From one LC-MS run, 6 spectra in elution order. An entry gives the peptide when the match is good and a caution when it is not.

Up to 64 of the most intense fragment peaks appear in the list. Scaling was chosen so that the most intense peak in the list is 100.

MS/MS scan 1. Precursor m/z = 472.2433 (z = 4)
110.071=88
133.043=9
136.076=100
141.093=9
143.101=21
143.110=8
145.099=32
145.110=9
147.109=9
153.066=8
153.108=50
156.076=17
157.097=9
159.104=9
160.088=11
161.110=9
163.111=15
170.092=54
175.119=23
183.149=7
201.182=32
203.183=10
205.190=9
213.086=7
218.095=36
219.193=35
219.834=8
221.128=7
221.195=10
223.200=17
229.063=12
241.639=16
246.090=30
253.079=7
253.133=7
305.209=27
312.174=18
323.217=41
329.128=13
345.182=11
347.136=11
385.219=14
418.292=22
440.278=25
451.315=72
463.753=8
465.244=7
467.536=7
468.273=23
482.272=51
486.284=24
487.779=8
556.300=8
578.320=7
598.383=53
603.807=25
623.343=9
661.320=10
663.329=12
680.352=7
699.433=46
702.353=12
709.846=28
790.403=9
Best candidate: [iTRAQ8plex]-YPDNRPHGYPLD[Dehydrated]R (very likely, 85%); alternatively anything else (long shot, 15%)
Modified residues: an iTRAQ 8-plex tag on the N-terminus and dehydration on D12 | Elemental formula: C78[13C]7H124N25[15N]O23 | Share of listed intensity explained: 34% | Bonds covered: 7 of 12 | Order taken from the database: N4-H7, G8-Y9, L11-D12
Interpreted peaks: 110.071 immonium H, 136.076 immonium Y, 175.119 y1, 241.639 y4(2+), 305.209 tag ion, 385.219 y3, 440.278 a1, 465.244 y4-17, 468.273 b1, 482.272 y4, 603.807 y10(2+), 661.320 y11(2+), 680.352 b3, 702.353 y6, 709.846 y12(2+)

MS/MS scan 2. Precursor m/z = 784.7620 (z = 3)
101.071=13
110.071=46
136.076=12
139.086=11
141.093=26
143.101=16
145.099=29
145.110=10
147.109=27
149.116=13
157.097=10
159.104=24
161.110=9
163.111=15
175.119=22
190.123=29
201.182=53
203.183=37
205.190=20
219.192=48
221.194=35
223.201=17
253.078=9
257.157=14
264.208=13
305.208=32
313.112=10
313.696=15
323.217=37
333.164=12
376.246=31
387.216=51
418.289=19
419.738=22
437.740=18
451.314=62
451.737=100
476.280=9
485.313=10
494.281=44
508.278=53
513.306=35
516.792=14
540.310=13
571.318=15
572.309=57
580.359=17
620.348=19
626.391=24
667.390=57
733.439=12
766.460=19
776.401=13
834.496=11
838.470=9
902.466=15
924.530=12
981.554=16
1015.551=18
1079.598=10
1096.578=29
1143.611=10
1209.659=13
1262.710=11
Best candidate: [iTRAQ8plex]-AHIM[Oxidation]EIQLN[Deamidated]GGTVSEK[iTRAQ8plex] (near certain, 99%)
Modified residues: an iTRAQ 8-plex tag on the N-terminus, oxidation on M4, deamidation on N9 and an iTRAQ 8-plex tag on K16 | Elemental formula: C87[13C]14H170N26[15N]2O33S | Share of listed intensity explained: 47% | Bonds covered: 14 of 15 | Protein match: Ribosomal protein L3 (C7M84_022333, A0A3R7PW55) | Order taken from the database: G11-T12
Interpreted peaks: 101.071 immonium Q, 110.071 immonium H, 257.157 b2(2+), 313.696 b3(2+), 376.246 b1, 387.216 b4(2+), 451.314 y1, 451.737 b5(2+), 485.313 a2, 508.278 b6(2+), 513.306 b2, 572.309 b7(2+), 580.359 y2, 626.391 b3, 667.390 y3, 766.460 y4, 838.470 b5-64, 902.466 b5, 924.530 y6, 981.554 y7, 1015.551 b6, 1096.578 y8, 1143.611 b7, 1209.659 y9

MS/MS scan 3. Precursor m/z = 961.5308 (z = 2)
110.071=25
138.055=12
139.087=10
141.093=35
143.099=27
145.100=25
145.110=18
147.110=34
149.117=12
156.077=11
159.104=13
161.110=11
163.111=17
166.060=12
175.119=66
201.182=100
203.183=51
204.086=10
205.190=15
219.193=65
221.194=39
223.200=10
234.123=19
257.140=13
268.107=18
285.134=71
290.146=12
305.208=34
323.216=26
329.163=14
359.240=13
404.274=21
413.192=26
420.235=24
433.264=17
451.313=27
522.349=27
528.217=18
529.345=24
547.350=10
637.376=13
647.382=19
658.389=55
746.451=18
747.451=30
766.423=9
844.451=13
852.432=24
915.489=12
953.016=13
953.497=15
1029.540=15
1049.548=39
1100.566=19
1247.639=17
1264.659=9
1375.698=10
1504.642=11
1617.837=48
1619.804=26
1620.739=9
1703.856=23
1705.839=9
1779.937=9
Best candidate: [iTRAQ8plex]-KNQFANAADEAVAIR (very likely, 90%); alternatively K[iTRAQ8plex]NQFANAADEAVAIR (long shot, 10%)
The site of the modification is ambiguous.
Modified residues: an iTRAQ 8-plex tag on the N-terminus | Elemental formula: C76[13C]7H136N25[15N]O26 | Share of listed intensity explained: 18% | Bonds covered: 10 of 14 | Order taken from the database: K1-N2, A8-D9, A11-V12, A13-I14
Interpreted peaks for the leading candidate: 175.119 y1, 359.240 y3, 529.345 y5, 547.350 b2, 658.389 y6, 844.451 y8, 915.489 y9, 953.016 precursor-17(2+), 1029.540 y10, 1100.566 y11, 1247.639 y12, 1264.659 b9, 1375.698 y13

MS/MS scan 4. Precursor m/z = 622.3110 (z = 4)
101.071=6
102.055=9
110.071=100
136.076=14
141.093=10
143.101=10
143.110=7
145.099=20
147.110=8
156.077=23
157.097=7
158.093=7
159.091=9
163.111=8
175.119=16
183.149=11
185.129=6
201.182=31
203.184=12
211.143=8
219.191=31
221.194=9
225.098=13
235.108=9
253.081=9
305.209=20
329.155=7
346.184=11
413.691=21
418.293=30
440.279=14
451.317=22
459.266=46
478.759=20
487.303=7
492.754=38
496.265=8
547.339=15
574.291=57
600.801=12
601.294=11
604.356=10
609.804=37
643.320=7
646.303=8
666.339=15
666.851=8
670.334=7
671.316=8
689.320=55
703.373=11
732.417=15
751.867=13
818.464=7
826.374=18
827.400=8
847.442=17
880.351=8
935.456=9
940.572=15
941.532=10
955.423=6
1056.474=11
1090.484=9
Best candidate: [iTRAQ8plex]-LEGQN[Deamidated]HYALVTEHN[Deamidated]DLGGGR (near certain, 98%)
Modified residues: an iTRAQ 8-plex tag on the N-terminus, deamidation on N5 and deamidation on N14 | Elemental formula: C99[13C]7H164N31[15N]O37 | Share of listed intensity explained: 60% | Bonds covered: 17 of 19 | Protein match: F-actin-capping protein subunit alpha (C7M84_018829, A0A3R7QCH9) | Order taken from the database: none
Interpreted peaks: 101.071 immonium Q, 102.055 immonium E, 110.071 immonium H, 136.076 immonium Y, 158.093 y1-17, 175.119 y1, 185.129 AL internal, 235.108 YA internal, 329.155 y4-17, 346.184 y4, 413.691 y8(2+), 418.293 b1, 459.266 y5, 492.754 b6(2+), 547.339 b2, 574.291 y6, 600.801 b8-18(2+), 601.294 b8-17(2+), 604.356 b3, 609.804 b8(2+), 666.339 b9(2+), 670.334 y13(2+), 671.316 y7-18, 689.320 y7, 732.417 b4, 751.867 y14(2+), 826.374 y8, 847.442 b5, 955.423 y9, 1056.474 y10

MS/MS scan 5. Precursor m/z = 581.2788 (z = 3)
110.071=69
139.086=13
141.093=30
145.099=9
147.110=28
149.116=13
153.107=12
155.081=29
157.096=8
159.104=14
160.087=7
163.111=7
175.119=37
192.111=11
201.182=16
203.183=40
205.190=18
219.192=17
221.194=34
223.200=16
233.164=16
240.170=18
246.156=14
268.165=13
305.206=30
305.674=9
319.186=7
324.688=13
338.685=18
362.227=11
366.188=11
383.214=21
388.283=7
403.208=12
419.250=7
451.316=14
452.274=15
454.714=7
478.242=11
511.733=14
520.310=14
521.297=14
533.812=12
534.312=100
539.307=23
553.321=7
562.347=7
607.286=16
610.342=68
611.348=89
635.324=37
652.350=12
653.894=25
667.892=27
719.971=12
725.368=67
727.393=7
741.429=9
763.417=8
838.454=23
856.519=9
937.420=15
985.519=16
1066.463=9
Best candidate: [iTRAQ8plex]-FSHECNLEMTAR (near certain, 99%)
Modified residues: an iTRAQ 8-plex tag on the N-terminus | Elemental formula: C66[13C]7H116N21[15N]O23S2 | Share of listed intensity explained: 21% | Bonds covered: 10 of 11 | Protein match: Angiotensin-converting enzyme (C7M84_002895, A0A3R7PPB7) | Order taken from the database: M9-T10
Interpreted peaks: 110.071 immonium H, 175.119 y1, 246.156 y2, 338.685 b3(2+), 403.208 b4(2+), 452.274 b1, 454.714 b5(2+), 478.242 y4, 511.733 b6(2+), 521.297 b2-18, 539.307 b2, 607.286 y5, 937.420 y8, 1066.463 y9

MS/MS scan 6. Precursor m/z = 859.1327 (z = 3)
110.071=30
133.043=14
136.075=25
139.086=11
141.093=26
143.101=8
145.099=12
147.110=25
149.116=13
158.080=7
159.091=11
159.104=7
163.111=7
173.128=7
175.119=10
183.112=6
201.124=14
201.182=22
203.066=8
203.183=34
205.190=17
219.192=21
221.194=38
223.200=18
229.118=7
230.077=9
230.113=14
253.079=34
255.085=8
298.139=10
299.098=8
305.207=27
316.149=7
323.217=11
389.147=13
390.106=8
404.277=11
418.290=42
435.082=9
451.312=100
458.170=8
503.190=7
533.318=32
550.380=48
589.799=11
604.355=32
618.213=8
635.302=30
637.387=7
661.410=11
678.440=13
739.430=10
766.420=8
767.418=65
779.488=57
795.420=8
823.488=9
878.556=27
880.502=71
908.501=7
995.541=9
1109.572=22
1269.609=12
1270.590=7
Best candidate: [iTRAQ8plex]-LDAYIN[Deamidated]NC[Carbamidomethyl]LN[Deamidated]SLVTQVK[iTRAQ8plex] (likely, 70%); alternatively [iTRAQ8plex]-LDAYINN[Deamidated]C[Carbamidomethyl]LN[Deamidated]SLVTQVK[iTRAQ8plex] (long shot, 15%); alternatively [iTRAQ8plex]-LDAYIN[Deamidated]NC[Carbamidomethyl]LNSLVTQVK[iTRAQ8plex] via the M+1 peak (long shot, 15%)
Protein match: GH5 family protein GH5E (C7M84_015683, A0A423SQ44)
Interpreted peaks for the leading candidate: 133.043 immonium C(cam), 136.075 immonium Y, 173.128 SL-28 internal, 183.112 SL-18 internal, 201.124 SL internal, 203.066 N[Deamidated]S internal, 229.118 IN[Deamidated] internal, 230.077 N[Deamidated]N internal, 230.113 TQ internal, 298.139 LN[Deamidated]S-18 internal, 316.149 LN[Deamidated]S internal, 389.147 C[Carbamidomethyl]LN[Deamidated] internal, 390.106 N[Deamidated]NC[Carbamidomethyl] internal, 418.290 b1, 451.312 y1, 503.190 IN[Deamidated]NC[Carbamidomethyl] internal, 533.318 b2, 550.380 y2, 604.355 b3, 661.410 y3-17, 678.440 y3, 767.418 b4, 779.488 y4, 878.556 y5, 880.502 b5, 1109.572 b7, 1269.609 b8

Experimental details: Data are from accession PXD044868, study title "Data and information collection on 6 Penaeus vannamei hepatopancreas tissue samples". The sample was prepared from Penaeus vannamei. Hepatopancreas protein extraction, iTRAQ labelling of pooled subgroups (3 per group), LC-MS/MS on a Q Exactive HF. Sample conditions: material: hepatopancreas; treatment: white spot syndrome virus infection; time: 12 h post infection. The digestion used trypsin. Which instrument? Q Exactive HF.